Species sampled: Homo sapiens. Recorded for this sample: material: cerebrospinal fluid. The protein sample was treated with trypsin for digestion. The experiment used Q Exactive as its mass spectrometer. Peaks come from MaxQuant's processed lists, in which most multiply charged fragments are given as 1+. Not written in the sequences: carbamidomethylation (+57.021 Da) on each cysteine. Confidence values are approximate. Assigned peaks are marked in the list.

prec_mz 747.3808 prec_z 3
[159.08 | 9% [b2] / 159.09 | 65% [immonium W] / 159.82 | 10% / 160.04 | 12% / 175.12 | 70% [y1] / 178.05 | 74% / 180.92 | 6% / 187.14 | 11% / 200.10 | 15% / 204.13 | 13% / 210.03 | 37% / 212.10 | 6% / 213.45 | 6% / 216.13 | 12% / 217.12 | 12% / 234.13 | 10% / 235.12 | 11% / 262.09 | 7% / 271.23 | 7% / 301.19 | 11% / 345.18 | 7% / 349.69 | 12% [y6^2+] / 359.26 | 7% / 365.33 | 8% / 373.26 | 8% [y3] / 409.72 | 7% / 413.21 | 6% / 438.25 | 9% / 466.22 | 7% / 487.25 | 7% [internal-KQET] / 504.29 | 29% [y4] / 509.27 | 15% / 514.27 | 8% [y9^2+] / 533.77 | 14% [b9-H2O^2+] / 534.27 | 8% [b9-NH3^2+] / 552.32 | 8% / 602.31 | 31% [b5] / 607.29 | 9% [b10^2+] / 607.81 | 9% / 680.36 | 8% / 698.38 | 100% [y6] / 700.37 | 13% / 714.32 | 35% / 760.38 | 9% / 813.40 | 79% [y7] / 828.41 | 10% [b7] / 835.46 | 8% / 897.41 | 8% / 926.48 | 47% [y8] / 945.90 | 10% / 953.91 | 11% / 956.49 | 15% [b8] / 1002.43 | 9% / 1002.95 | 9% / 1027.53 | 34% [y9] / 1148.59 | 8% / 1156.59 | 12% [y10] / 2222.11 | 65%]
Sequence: ASWTRPEKQETLDGHMVVR
Probability correct: 0.99
Modifications: none; Matched intensity: 51%; Backbone bonds with an ion: 12 of 18; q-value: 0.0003; Source protein: Neural cell adhesion molecule 1 (NCAM1, P13591); Residues: 354-372; Organism: Homo sapiens; Observed mass: 2239.121 Da